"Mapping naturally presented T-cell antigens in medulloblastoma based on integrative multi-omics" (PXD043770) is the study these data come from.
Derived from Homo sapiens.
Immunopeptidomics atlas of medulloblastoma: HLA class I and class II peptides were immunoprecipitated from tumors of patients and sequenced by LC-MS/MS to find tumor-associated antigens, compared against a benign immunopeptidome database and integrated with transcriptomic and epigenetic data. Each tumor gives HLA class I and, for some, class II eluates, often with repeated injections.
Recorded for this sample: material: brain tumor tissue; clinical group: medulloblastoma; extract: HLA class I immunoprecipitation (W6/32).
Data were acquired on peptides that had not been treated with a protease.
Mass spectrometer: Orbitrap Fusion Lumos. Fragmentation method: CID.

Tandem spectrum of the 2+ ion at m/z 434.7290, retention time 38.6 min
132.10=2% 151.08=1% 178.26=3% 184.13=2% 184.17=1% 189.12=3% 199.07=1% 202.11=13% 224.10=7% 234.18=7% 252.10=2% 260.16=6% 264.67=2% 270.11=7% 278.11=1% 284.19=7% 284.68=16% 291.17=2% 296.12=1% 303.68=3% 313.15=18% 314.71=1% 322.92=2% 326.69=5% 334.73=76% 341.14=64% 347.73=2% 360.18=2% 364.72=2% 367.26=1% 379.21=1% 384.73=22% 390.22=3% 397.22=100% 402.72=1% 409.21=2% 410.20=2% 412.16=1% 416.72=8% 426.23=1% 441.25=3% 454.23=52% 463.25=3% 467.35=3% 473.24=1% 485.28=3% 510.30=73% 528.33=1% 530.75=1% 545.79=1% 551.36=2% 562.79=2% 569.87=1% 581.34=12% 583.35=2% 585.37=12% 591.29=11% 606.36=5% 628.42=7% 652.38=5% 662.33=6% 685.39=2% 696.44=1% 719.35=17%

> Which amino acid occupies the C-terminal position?
L/I, leucine or isoleucine.

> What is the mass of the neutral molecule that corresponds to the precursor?
Applying (m/z − 1.00728) × 2 yields 867.443 Da.

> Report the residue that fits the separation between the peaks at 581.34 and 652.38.
Observed 71.04, residue mass 71.04, matched to alanine (A).

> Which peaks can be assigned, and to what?
y1 = 132.10 | y2 = 189.12 | y3 = 260.16 | y4 = 397.22 | y5 = 510.30 | y6 = 581.34 | y6²⁺ = 291.17 | y7 = 652.38 | y7²⁺ = 326.69 | y4-H2O = 379.21 | b2-H2O = 199.07 | b3-H2O = 270.11 | b4-H2O = 341.14 | b5-H2O = 454.23 | b6-H2O = 591.29 | b7-H2O = 662.33 | b8-H2O = 719.35 | b8-H2O²⁺ = 360.18

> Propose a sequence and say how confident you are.
ESAALHAGL
ID confidence: very high

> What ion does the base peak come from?
mz=397.22; ion=y4; description=the last 4 residues (HAGL), charge 1+

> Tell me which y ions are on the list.
y1, y2, y3, y4, y5, y6 and y7.

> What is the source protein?
Transforming acidic coiled-coil-containing protein 1 (TACC1, O75410), residues 758 to 766.